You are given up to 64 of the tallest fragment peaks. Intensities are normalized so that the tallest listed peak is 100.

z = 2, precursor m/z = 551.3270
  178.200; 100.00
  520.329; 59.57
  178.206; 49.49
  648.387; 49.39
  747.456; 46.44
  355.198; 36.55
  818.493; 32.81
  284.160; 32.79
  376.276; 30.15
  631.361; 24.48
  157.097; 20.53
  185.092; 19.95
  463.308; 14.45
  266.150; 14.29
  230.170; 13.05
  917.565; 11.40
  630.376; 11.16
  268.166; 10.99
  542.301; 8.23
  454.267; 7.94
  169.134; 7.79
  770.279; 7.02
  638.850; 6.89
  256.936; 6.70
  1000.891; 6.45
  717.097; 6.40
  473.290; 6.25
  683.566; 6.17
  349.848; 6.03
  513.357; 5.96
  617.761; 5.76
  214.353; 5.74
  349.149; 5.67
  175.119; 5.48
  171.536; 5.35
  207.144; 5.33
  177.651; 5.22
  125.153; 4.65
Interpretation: SPVAVQGSK(+229.16), probability 99%
Calculated monoisotopic mass: 1100.6393 Da | Matched intensity: 62% | Backbone bonds with an ion: 7 of 8 | Source protein: Delta(3,5)-Delta(2,4)-dienoyl-CoA isomerase, mitochondrial (Ech1, O35459) | Measured neutral mass: 1100.639 Da
Peaks accounted for:
- 157.097: a2
- 185.092: b2
- 230.170: whole tag
- 266.150: b3-H2O
- 268.166: int. PVA
- 284.160: b3
- 355.198: b4
- 376.276: y1
- 454.267: b5
- 463.308: y2
- 520.329: y3
- 630.376: y4-H2O
- 631.361: y4-NH3
- 648.387: y4
- 747.456: y5
- 818.493: y6
- 917.565: y7

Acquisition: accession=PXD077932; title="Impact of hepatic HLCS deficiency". Sampled organism(s): Mus musculus. Sample conditions: run type: fraction series; material: liver; genotype: Hlcs floxed; time: 24 h fasted; tmt mix: eGFP-injected control and iCre-injected Hlcs liver knockout; fraction: 12. Enzyme used for proteolysis: trypsin. The instrument in this experiment was Orbitrap Fusion Lumos; ions were fragmented by HCD.